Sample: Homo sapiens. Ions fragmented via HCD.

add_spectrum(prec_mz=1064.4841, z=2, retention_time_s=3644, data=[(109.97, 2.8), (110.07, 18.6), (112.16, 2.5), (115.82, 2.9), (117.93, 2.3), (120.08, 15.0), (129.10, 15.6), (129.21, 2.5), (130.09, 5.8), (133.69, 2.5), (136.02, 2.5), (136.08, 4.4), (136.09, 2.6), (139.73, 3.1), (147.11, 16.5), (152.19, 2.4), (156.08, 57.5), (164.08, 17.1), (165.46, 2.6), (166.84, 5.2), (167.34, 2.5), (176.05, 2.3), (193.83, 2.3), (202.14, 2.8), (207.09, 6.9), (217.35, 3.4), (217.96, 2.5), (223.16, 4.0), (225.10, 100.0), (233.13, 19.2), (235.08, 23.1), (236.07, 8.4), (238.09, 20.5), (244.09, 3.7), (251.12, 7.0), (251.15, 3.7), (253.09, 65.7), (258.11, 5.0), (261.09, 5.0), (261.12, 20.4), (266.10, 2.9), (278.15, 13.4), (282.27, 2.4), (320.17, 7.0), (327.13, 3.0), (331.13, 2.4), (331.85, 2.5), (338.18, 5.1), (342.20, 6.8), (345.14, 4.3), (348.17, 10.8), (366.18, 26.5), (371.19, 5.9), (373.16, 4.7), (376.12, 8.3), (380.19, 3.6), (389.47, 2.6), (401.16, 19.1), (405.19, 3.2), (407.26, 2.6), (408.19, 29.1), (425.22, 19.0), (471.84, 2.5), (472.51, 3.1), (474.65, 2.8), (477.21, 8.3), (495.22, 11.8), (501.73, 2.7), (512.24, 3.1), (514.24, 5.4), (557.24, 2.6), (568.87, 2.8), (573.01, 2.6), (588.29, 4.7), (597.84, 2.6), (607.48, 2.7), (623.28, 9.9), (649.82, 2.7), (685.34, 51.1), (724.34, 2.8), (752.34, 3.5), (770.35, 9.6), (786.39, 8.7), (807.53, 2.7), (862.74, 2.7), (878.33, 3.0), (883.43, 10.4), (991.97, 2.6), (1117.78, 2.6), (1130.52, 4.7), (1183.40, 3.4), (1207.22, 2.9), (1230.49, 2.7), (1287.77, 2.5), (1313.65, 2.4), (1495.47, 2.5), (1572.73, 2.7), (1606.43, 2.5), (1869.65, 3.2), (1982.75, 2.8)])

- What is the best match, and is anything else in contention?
  1) N(deam)HIEQFLDTNETPYFMK, very strong, 99%

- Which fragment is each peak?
  110.07 → immonium H
120.08 → immonium F
129.10 → y1-18
130.09 → y1-17
136.08 → immonium Y
147.11 → y1
223.16 → HI-28 internal
225.10 → a2
235.08 → b2-18
236.07 → b2-17
244.09 → NE internal
251.15 → HI internal
253.09 → b2
258.11 → EQ internal
261.12 → y2-17
278.15 → y2
327.13 → TNE-18 internal
331.13 → DTN internal
338.18 → a3
345.14 → TNE internal
348.17 → b3-18
366.18 → b3
371.19 → IEQ internal
380.19 → HIE internal
408.19 → y3-17
425.22 → y3
477.21 → b4-18
495.22 → b4
588.29 → y4
623.28 → b5
685.34 → y5
752.34 → b6-18
770.35 → b6
786.39 → y6
883.43 → b7
1130.52 → y9

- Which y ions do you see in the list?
  y1, y2, y3, y4, y5, y6 and y9.

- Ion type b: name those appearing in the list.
  b2, b3, b4, b5, b6 and b7.

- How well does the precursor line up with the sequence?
  The calculated value is m/z 1064.4882, and the resulting error is -3.9 ppm.

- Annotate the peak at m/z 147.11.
  Assignment for m/z 147.11: y1, i.e. the last residue (K), charge 1+.